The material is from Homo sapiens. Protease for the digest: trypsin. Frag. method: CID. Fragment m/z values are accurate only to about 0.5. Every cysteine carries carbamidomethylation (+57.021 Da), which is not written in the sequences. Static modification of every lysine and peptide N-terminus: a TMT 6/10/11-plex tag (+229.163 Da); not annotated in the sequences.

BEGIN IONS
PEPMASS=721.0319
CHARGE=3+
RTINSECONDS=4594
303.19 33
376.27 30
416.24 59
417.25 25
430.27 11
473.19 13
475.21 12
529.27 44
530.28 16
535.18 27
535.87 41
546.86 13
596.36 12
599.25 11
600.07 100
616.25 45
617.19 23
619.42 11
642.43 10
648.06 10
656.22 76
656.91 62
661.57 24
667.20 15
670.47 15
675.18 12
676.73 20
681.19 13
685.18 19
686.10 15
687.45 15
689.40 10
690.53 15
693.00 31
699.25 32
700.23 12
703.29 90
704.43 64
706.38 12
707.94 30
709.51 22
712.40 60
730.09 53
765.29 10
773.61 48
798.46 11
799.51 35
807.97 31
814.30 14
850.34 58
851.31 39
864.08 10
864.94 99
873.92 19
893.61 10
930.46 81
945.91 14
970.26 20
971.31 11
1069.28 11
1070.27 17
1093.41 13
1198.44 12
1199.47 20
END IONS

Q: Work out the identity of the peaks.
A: 303.19 [y2]; 416.24 [y3]; 529.27 [y4]; 530.28 [y4 isotope]; 535.18 [b2-H2O or b7++]; 546.86 [y9++]; 596.36 [y10++]; 599.25 [y5-NH3]; 600.07 [b8++]; 616.25 [y5]; 617.19 [y5 isotope]; 656.22 [b9++]; 703.29 [y6]; 730.09 [b10++]; 773.61 [b11++]; 807.97 [b12-H2O++]; 814.30 [a5]; 850.34 [y7]; 851.31 [y7 isotope]; 930.46 [b14++]; 970.26 [b6]; 971.31 [b6 isotope]; 1069.28 [b7]; 1198.44 [b8]

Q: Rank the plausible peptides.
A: YCSSDQVEIFSSLLQR, 99%

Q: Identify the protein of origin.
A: Putative inactive phosphatidylinositol 4-kinase alpha-like protein P1 (PI4KAP1, Q8N8J0), residues 54 to 69 (other genes whose proteins hold it: 2).

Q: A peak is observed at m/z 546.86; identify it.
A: For m/z 546.86, the assignment is y9++: the last 9 residues (EIFSSLLQR), charge 2+.

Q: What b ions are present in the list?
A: b6, b7, b8, b9, b10, b11 and b14.